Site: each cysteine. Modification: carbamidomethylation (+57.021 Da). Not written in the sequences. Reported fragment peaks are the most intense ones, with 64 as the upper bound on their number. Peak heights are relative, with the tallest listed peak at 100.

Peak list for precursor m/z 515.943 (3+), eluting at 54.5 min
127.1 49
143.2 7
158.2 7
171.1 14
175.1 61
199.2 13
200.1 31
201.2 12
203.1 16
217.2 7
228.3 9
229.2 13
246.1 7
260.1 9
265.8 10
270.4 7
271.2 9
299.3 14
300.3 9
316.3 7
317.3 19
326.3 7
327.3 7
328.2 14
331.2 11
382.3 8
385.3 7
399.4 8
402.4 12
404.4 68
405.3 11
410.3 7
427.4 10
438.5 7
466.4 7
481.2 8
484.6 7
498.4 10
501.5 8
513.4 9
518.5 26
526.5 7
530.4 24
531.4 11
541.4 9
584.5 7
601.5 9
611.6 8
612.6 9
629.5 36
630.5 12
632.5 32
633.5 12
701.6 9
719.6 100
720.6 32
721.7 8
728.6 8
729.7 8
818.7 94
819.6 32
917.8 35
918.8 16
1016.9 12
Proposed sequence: AMGAAQVVVSDLSAAR
Assignment confidence: secure, 99%
Other possibilities: none
Modifications: none
Calculated monoisotopic mass: 1544.7981 Da
Matched intensity: 64%
Cleavages seen: 10 of 15
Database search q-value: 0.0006
Peak annotations: 158.2 = y1-NH3 | 175.1 = y1 or a2 | 228.3 = y2-H2O | 260.1 = b3 | 299.3 = y3-H2O | 317.3 = y3 | 331.2 = b4 | 402.4 = b5 | 404.4 = y4 | 405.3 = y4 iso1 | 513.4 = b6-NH3 | 530.4 = b6 | 531.4 = b6 iso1 | 601.5 = a7 | 611.6 = b7-H2O | 629.5 = b7 | 630.5 = b7 iso1 | 632.5 = y6 | 633.5 = y6 iso1 | 701.6 = y7-H2O | 719.6 = y7 | 720.6 = y7 iso1 | 728.6 = b8 | 818.7 = y8 | 819.6 = y8 iso1 | 917.8 = y9 | 918.8 = y9 iso1 | 1016.9 = y10

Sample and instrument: The analysed material came from Sus scrofa domesticus. Proteomics of seminal plasma extracellular vesicles from boars with extremely high or low sperm motility, to find protein biomarkers related to sperm motility. Twelve boars were studied, six per motility group. Experimental condition: strain: Yorkshire; material: seminal plasma extracellular vesicles; extract: ultracentrifugation-isolated vesicles, urea lysis, FASP trypsin digest. The sample was digested using trypsin. Peptides were fragmented with HCD and the spectra were recorded on Orbitrap Fusion. Low-resolution MS/MS; allow 0.5 m/z on fragment masses.